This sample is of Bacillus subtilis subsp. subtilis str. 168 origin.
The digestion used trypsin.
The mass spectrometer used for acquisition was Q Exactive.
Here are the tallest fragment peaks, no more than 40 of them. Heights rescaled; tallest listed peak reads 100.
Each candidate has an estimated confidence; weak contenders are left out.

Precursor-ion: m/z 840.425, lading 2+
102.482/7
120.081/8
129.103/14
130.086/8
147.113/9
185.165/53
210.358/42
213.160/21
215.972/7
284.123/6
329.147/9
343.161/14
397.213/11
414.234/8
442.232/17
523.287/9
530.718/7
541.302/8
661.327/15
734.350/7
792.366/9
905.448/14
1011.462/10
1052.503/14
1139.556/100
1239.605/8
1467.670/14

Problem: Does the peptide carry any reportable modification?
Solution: No, there is none to report.

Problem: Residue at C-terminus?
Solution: K, lysine.

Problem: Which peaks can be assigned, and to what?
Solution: y1 +K 147.113, y5 661.327, y6 +M 792.366, y7 +I 905.448, y8 +F 1052.503, y9 +S 1139.556, y12 +DNV 1467.670, y12++ 734.350, b2 +VL 213.160, b4 +DN 442.232, b5 +V 541.302, y1-H2O 129.103, y1-NH3 130.086, b5-H2O 523.287, a2 185.165, a4 414.234, int(DNV) 329.147, int(LDN) 343.161, imm F 120.081

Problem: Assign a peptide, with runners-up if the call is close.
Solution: VLDNVSFIMNREDK
Estimated probability: 99%